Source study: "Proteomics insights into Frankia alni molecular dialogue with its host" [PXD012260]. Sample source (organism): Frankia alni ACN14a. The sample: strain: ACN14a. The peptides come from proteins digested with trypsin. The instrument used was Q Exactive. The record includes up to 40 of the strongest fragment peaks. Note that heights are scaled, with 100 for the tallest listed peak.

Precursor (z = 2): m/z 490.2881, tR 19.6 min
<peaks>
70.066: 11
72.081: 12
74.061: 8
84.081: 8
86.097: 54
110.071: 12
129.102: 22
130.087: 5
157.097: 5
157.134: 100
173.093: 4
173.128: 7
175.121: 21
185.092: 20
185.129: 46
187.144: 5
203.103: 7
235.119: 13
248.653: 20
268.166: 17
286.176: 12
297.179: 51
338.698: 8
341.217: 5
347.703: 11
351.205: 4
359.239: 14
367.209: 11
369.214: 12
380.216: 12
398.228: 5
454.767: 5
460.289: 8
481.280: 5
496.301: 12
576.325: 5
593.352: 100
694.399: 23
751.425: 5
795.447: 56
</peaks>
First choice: ALTTPHAIR
ID confidence: 0.99
Formula: C43H74N14O12; Monoisotopic mass: 978.5611 Da; Precursor mass error: +0.6 ppm; Matched intensity: 85%; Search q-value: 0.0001; Organism: Frankia alni; Observed mass: 978.562 Da
Assigned peaks: a2 = 157.13, y5 = 593.35, y7 = 795.45, Imm-L/I = 86.10, y5++ = 297.18, b2 = 185.13, y6 = 694.40, y1 = 175.12, y4++ = 248.65, int(TT-H2O) = 185.09, b3-H2O = 268.17, y3 = 359.24, int(PH) = 235.12, Imm-H = 110.07, b3 = 286.18, b4-H2O = 369.21, y4 = 496.30, Imm-P = 70.07, y6++ = 347.70, Imm-T = 74.06, y6-H2O++ = 338.70, int(TT) = 203.10, y8++ = 454.77, y7++ = 398.23, precursor-H2O++ = 481.28, y5-NH3 = 576.33